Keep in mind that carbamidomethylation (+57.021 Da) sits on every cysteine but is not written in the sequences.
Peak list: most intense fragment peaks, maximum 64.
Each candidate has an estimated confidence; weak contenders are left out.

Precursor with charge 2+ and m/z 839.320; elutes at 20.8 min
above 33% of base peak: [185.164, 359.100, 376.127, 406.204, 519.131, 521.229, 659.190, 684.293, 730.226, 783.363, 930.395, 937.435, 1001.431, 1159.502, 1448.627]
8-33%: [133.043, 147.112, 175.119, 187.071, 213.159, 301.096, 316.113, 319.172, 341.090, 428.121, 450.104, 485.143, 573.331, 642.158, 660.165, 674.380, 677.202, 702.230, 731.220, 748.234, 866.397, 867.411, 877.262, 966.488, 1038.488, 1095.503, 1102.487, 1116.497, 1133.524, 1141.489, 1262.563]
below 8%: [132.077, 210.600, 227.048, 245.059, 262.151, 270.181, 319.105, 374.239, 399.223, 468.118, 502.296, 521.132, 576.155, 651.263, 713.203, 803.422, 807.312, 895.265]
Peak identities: {"a1": 133.043, "y1": 175.119, "y2": 262.151, "CGT-18 internal": 301.096, "CGT internal": 319.105, "y3": 319.172, "b3-18": 341.090, "b3": 359.100, "y4": 406.204, "b4": 519.131, "y5": 521.229, "b5": 576.155, "y12-18^2+": 651.263, "b6-18": 659.190, "b6-17": 660.165, "b6": 677.202, "y6": 684.293, "b7-18": 730.226, "b7-17": 731.220, "b7": 748.234, "y7": 783.363, "p-64^2+": 807.312, "y8-64": 866.397, "b8-18": 877.262, "b8": 895.265, "y8": 930.395, "y9-64": 937.435, "y9": 1001.431, "y10-64": 1038.488, "y11-64": 1095.503, "y10": 1102.487, "y11-18": 1141.489, "y11": 1159.502}
Rank 1: CTN(-nh3)CGTAM(ox)VYDSGSR
ID confidence: 30%
Close rivals: none
Observed mass: 1676.625 Da

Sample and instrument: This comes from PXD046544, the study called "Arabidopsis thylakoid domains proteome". Organism: Arabidopsis thaliana. Conditions of this sample: strain: Col-0; genotype: wild type; material: thylakoid grana fraction. Digestion: trypsin. Spectra were recorded on Q Exactive using HCD fragmentation.